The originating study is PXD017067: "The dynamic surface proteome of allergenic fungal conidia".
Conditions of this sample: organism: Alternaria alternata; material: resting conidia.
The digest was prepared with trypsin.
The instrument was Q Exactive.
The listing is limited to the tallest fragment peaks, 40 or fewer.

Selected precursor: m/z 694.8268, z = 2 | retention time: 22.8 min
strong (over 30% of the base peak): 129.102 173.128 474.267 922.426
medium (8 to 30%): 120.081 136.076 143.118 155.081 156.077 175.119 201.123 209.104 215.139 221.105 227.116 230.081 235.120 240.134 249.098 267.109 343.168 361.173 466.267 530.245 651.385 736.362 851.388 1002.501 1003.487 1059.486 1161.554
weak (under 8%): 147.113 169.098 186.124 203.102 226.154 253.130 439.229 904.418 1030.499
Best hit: SIEHADFDGIER
How sure: 0.99
Mods: none
Monoisotopic mass: 1387.6368 Da
Explained intensity: 49%
Backbone bonds with an ion: 7 of 11
Cleavage: one end was not made by the enzyme
Order not shown by the fragments: S1-I2, F7-D8, G9-E11
Fragment annotation:
120.08,imm. F
173.13,a2+
175.12,y1+
201.12,b2+
209.10,int. HA
249.10,int. EH-H2O
267.11,int. EH
474.27,y4+
530.25,y9++
736.36,y6+
851.39,y7+
904.42,y8-H2O+
922.43,y8+
1059.49,y9+